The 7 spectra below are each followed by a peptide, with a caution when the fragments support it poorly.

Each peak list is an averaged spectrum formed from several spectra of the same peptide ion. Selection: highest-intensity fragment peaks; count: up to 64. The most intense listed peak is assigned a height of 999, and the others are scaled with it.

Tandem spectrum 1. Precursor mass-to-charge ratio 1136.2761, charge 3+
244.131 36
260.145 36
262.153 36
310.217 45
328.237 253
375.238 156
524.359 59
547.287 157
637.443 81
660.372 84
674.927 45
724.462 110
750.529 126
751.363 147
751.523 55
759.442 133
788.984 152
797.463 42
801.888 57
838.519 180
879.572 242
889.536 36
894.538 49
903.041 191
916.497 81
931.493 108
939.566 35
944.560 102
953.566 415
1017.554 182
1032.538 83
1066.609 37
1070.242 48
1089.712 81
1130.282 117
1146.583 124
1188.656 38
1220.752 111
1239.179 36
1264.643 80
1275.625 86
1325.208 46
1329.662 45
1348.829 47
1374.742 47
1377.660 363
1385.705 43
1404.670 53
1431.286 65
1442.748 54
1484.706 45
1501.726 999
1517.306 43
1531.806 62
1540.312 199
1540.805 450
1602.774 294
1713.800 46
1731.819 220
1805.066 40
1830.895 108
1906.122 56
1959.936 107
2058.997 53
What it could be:
1) KAKPVLLEPIMKVEVETPEENTGDVIGDLSR (confidence 99%)
PTMs: none | Backbone bonds with an ion: 23 of 30 | Protein match: Elongation factor G (fusA, P0A6M8) | Location: 607-637
Fragment ions: 262.153 y2, 375.238 y3, 547.287 y5, 660.372 y6, 759.442 y7, 931.493 y9, 1032.538 y10, 1146.583 y11, 1275.625 y12, 1404.670 y13, 1501.726 y14, 751.363 y14++, 1602.774 y15, 801.888 y15++, 1731.819 y16, 1830.895 y17, 1959.936 y18, 2058.997 y19, 1264.643 y23++, 1385.705 y25++, 1540.312 y28++, 328.237 b3, 524.359 b5, 637.443 b6, 750.529 b7, 879.572 b8, 1089.712 b10, 1220.752 b11, 674.927 b12++, 724.462 b13++, 788.984 b14++, 838.519 b15++, 1805.066 b16, 903.041 b16++, 1906.122 b17, 953.566 b17++, 1066.609 b19++, 1484.706 y14-NH3, 1713.800 y16-H2O, 1531.806 y28-NH3++, 944.560 b17-H2O++, 1130.282 parent-H2O+++, 260.145 int MK, 310.217 int PVL, 751.523 b7 isotope, 1540.805 y28++ isotope

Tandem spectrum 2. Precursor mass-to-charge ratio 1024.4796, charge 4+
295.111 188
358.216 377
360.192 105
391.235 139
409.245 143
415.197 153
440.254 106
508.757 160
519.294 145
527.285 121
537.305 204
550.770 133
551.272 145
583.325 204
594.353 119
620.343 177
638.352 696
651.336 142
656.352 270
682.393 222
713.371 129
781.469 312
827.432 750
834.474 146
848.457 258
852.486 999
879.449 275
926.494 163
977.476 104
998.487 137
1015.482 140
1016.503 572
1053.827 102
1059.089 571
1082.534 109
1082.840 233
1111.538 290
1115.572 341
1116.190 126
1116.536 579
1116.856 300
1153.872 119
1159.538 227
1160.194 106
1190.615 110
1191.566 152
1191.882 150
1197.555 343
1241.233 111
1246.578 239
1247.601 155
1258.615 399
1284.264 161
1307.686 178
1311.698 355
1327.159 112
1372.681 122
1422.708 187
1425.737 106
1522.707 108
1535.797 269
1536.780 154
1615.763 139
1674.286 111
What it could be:
1) IMLFNETSDDFEFN[Deamidated]ADRYLFAENPVVHLDTATSGSK (confidence 85%)
2) other (confidence 15%)
PTMs: deamidation on N14 | Backbone bonds with an ion: 15 of 35 | Protein match: Exu regulon transcriptional regulator (exuR, P0ACL2) | Location: 223-258
Fragment ions: 651.336 y7, 879.449 y9, 1016.503 y10, 508.757 y10++, 1115.572 y11, 1311.698 y13, 656.352 y13++, 1425.737 y14, 713.371 y14++, 1327.159 y24++, 1522.707 y27++, 1015.482 y27+++, 1053.827 y28+++, 1082.840 y29+++, 1674.286 y30++, 1116.536 y30+++, 1159.538 y31+++, 1197.555 y32+++, 1246.578 y33+++, 1284.264 y34+++, 358.216 b3, 360.192 y4-H2O, 998.487 y10-H2O, 1536.780 y15-H2O, 1116.856 y30+++ isotope

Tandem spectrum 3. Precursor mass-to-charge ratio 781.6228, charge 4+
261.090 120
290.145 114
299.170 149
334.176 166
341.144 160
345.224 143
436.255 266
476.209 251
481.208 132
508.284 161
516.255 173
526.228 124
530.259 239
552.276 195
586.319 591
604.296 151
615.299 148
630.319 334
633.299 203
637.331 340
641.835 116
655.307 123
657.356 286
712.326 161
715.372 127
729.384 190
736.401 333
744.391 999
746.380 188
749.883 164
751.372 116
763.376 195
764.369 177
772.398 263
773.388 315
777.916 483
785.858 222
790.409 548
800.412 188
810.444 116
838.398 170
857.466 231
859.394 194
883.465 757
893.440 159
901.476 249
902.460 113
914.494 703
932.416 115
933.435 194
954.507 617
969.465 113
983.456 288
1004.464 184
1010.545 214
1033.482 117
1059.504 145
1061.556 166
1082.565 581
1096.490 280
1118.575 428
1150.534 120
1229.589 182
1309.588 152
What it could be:
1) ISETEKYAHVTFFFNGGVEESFKGEDR (confidence 99%)
PTMs: none | Backbone bonds with an ion: 13 of 26 | Protein match: 2,3-bisphosphoglycerate-independent phosphoglycerate mutase (gpmI, P37689) | Location: 331-357
Fragment ions: 290.145 y2, 476.209 y4, 604.296 y5, 751.372 y6, 838.398 y7, 1096.490 y9, 1309.588 y12, 655.307 y12++, 712.326 y13++, 785.858 y14++, 859.394 y15++, 983.456 y17++, 1059.504 b9, 530.259 b9++, 630.319 b11++

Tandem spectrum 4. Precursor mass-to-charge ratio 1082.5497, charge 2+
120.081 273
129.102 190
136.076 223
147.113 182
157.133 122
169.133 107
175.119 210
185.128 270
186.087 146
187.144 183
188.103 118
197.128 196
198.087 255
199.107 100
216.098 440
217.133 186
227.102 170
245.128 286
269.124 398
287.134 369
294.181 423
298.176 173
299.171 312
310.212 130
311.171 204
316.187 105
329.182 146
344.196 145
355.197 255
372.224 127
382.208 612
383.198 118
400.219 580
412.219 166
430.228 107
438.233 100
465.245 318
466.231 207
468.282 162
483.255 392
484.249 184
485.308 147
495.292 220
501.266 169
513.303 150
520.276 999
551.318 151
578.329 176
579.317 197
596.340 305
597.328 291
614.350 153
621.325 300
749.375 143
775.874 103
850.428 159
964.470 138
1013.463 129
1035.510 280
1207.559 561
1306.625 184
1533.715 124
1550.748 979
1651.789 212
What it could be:
1) IANTLTPFVGDANTQTPEFK (confidence 99%)
PTMs: none | Backbone bonds with an ion: 15 of 19 | Protein match: Formate dehydrogenase-O major subunit (fdoG, P32176) | Location: 988-1007
Fragment ions: 147.113 y1, 294.181 y2, 520.276 y4, 621.325 y5, 749.375 y6, 850.428 y7, 964.470 y8, 1035.510 y9, 1207.559 y11, 1306.625 y12, 1550.748 y14, 775.874 y14++, 1651.789 y15, 185.128 b2, 299.171 b3, 400.219 b4, 513.303 b5, 614.350 b6, 129.102 y1-H2O, 1533.715 y14-NH3, 382.208 b4-H2O, 495.292 b5-H2O, 596.340 b6-H2O, 597.328 b6-NH3, 157.133 a2, 372.224 a4, 485.308 a5, 186.087 int AN, 188.103 int NT-CO, 198.087 int NT-H2O, 199.107 int TP, 216.098 int NT, 217.133 int PF-CO, 227.102 int PE, 245.128 int PF, 269.124 int ANT-H2O, 287.134 int ANT, 298.176 int TLT-H2O, 311.171 int NTL-H2O, 316.187 int TLT, 329.182 int NTL, 344.196 int PFV, 430.228 int NTLT, 120.081 imm(F)

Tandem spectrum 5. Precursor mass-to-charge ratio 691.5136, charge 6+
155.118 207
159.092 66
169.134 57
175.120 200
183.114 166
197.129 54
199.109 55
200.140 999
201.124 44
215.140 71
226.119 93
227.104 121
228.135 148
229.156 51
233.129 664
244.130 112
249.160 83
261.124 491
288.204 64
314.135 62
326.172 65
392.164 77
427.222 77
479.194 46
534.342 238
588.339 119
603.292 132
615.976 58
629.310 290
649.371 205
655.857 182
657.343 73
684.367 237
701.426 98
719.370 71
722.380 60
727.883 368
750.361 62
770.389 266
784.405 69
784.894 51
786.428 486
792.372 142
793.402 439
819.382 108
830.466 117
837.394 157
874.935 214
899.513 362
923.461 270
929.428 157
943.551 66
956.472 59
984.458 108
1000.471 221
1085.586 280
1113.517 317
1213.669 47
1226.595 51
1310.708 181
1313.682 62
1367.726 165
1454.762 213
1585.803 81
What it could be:
1) IIGN[Deamidated]AM[Oxidation]TRGNPC[Carbamidomethyl]VEAVLEKN[Deamidated]IPYMSGPQWLHDFVLR (confidence 35%)
2) IIGNAM[Oxidation]TRGN[Deamidated]PC[Carbamidomethyl]VEAVLEKN[Deamidated]IPYMSGPQWLHDFVLR (confidence 30%)
3) IIGN[Deamidated]AM[Oxidation]TRGN[Deamidated]PC[Carbamidomethyl]VEAVLEKNIPYMSGPQWLHDFVLR (confidence 20%)
Protein match: UDP-N-acetylmuramate--L-alanyl-gamma-D-glutamyl-meso-2,6-diaminoheptandioate ligase (mpl, P37773) | Location: 66-101
Fragment ions for the first candidate: 175.120 y1, 288.204 y2, 534.342 y4, 649.371 y5, 786.428 y6, 899.513 y7, 1085.586 y8, 1310.708 y10, 655.857 y10++, 1367.726 y11, 684.367 y11++, 1454.762 y12, 727.883 y12++, 1585.803 y13, 793.402 y13++, 874.935 y14++, 923.461 y15++, 615.976 y15+++, 719.370 y12-NH3++, 784.405 y13-H2O++, 784.894 y13-NH3++, 792.372 b15-H2O++, 226.119 int PQ, 233.129 int PY-CO, 244.130 int KN[Deamidated], 261.124 int PY, 326.172 int N[Deamidated]IP, 392.164 int PYM, 479.194 int PYMS, 159.092 imm(W)

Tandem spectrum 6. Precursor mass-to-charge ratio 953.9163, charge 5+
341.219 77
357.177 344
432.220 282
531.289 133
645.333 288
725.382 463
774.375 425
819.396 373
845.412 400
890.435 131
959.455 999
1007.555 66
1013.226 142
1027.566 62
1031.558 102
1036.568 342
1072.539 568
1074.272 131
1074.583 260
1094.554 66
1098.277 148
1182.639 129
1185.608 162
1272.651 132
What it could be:
1) IGADPTGLPFNSVIALELHGGKPLSPLVNAGAIATTSLINAENVEQR (confidence 90%)
PTMs: none | Backbone bonds with an ion: 12 of 46 | Protein match: Glutaminase 1 (glsA1, P77454) | Location: 89-135
Fragment ions: 432.220 y3, 531.289 y4, 645.333 y5, 774.375 y6, 845.412 y7, 959.455 y8, 1072.539 y9, 1272.651 y11, 357.177 b4, 725.382 b8, 1036.568 b32+++, 1074.272 b33+++, 341.219 int LIN

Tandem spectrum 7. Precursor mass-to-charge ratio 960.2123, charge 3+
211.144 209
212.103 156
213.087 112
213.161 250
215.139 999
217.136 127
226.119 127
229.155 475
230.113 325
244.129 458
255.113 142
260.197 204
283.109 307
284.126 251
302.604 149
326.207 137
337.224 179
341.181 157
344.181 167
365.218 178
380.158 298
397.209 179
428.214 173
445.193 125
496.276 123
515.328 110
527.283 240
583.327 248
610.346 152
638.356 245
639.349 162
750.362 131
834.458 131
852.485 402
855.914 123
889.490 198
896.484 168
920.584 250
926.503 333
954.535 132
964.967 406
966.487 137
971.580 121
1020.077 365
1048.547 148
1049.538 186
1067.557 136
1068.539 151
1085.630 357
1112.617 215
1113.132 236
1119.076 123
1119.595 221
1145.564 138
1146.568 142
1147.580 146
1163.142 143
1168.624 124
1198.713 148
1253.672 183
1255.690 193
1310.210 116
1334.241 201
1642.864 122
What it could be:
1) IVGVGQTGKPMVDVIGWRLDDVVALIK (confidence 90%)
PTMs: none | Backbone bonds with an ion: 10 of 26 | Protein match: Tail-specific protease (prc, P23865) | Location: 282-308
Fragment ions: 260.197 y2, 971.580 y17++, 1020.077 y18++, 1112.617 y20++, 1163.142 y21++, 1255.690 y23++, 889.490 y25+++, 213.161 b2, 1119.076 b21++, 1168.624 b22++, 1253.672 b24++, 1310.210 b25++, 638.356 b7-NH3, 954.535 parent-NH3+++, 639.349 b7-NH3 isotope, 1113.132 y20++ isotope, 1119.595 b21++ isotope

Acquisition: Origin (species): Escherichia coli. The fragmentation method was HCD.